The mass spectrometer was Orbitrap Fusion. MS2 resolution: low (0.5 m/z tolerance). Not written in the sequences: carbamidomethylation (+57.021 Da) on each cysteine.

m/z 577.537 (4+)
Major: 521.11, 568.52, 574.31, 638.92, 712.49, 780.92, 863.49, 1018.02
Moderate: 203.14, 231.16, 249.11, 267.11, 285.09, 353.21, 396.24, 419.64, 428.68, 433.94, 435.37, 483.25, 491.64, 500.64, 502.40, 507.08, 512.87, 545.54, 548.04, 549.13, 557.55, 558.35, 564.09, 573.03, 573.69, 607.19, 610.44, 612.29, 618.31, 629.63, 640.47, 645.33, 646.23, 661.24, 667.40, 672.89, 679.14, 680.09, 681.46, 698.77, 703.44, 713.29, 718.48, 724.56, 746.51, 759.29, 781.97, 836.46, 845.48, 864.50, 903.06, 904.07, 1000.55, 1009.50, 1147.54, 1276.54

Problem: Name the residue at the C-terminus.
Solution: Residue: lysine (K).

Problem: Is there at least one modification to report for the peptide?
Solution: Yes, it has a heavy SILAC label on K1, a heavy SILAC label on K2, a heavy SILAC label on R13 and a heavy SILAC label on K18.

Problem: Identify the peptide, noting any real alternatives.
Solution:
1) K[Label:13C(6)15N(2)]K[Label:13C(6)15N(2)]TEDEHFEFHSR[Label:13C(6)15N(4)]PCPTK[Label:13C(6)15N(2)] (prob. 99%)

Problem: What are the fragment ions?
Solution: y3 at 353.21 | y5 at 610.44 | y7 at 863.49 | y8 at 1000.55 | y9 at 1147.54 | y9++ at 574.31 | y10 at 1276.54 | y10++ at 638.92 | y11++ at 712.49 | y12++ at 780.92 | y12+++ at 521.11 | y13++ at 845.48 | y13+++ at 564.09 | y14++ at 903.06 | y16++ at 1018.02 | y16+++ at 679.14 | y17+++ at 724.56 | b5 at 618.31 | b10-H2O++ or y15+++ at 645.33 | y7 isotope at 864.50

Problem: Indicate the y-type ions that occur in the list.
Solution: y3, y5, y7, y8, y9, y10, y11, y12, y13, y14, y16 and y17.

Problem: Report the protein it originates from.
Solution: Targeting protein for Xklp2 (TPX2, Q9ULW0), residues 448 to 465.

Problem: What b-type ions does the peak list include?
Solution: b5.

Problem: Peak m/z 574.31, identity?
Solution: m/z 574.31: y9++, the last 9 residues (FHSRPCPTK), charge 2+.